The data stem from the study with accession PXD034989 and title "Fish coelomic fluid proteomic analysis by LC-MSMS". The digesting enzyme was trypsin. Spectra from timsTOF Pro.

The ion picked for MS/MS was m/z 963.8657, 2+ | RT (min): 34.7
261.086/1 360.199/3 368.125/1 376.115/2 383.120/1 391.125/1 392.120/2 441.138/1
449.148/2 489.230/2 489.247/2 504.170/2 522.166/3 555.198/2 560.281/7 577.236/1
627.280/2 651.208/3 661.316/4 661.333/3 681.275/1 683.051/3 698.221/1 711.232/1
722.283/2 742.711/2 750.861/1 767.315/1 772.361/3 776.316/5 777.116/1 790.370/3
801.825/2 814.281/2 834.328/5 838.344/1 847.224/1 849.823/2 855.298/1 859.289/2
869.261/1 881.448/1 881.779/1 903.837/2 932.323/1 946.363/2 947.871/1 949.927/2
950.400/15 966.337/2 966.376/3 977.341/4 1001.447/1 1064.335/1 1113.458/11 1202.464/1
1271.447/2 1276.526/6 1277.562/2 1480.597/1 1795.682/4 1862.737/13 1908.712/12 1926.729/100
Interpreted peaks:
y3	360.199
y4	489.247
y5	560.281
y6	661.333
y7	790.370
y8	950.400
y9	1113.458
y10	1276.526
y12	1480.597
y13 2+	776.316
y15	1795.682
b2	261.086
b3	376.115
b5	504.170
b6	651.208
b7	814.281
b8	977.341
y7-H2O	772.361
y13-H2O 2+	767.315
prec	1926.729
internal-GM(+15.99)Y	368.125
internal-C(+57.02)ET	391.125
Proposed peptide: MEDAGM(+15.99)YYC(+57.02)ETAEQGR
P(correct): 0.99
Molecular formula: C77H115N21O31S3
Monoisotopic mass: 1925.7230 Da
Precursor mass error: -3.2 ppm
Explained intensity: 65%
Neutral mass: 1925.717 Da